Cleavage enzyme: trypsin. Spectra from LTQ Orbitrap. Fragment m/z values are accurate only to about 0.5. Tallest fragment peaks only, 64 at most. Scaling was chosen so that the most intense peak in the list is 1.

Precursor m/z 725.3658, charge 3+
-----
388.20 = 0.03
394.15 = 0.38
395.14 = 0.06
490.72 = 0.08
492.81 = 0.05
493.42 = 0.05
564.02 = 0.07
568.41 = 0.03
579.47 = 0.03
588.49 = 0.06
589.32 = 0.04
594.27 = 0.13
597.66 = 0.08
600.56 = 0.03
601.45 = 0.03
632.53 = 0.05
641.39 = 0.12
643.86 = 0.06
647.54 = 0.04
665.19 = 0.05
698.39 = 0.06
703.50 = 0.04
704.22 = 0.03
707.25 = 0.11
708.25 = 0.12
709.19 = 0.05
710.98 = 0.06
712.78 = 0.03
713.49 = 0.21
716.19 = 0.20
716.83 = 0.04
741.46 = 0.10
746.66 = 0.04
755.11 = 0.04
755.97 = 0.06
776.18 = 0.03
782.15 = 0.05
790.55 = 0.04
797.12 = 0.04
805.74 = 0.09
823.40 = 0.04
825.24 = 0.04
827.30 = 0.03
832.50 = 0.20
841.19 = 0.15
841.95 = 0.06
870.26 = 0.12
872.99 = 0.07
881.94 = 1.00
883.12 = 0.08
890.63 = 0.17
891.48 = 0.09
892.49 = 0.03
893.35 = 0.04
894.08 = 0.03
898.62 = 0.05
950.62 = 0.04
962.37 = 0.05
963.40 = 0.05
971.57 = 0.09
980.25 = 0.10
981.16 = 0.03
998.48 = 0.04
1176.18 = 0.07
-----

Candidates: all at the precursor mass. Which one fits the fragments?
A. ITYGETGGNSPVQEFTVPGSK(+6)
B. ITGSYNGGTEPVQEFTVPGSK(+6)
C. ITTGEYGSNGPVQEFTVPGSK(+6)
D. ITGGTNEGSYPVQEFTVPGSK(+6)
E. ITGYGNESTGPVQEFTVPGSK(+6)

A = ITYGETGGNSPVQEFTVPGSK(+6). For the b and y ions, the match counts are 17 for A, 11 for B, 11 for C, 10 for D and 10 for E.

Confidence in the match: 99%
Interpreted peaks: y4 394.15; y4 13C 395.14; b10^2+ 490.72; b5 564.02; y6 594.27; y11^2+ 597.66; y12^2+ 641.39; b6 665.19; y13^2+ 698.39; b14-H2O^2+ 708.25; y7 741.46; y16^2+ 805.74; b16-H2O^2+ 832.50; b16^2+ 841.19; y8 870.26; b17-H2O^2+ 881.94; b9 893.35; y19-H2O^2+ 971.57; b10 or y19^2+ 980.25; y9 998.48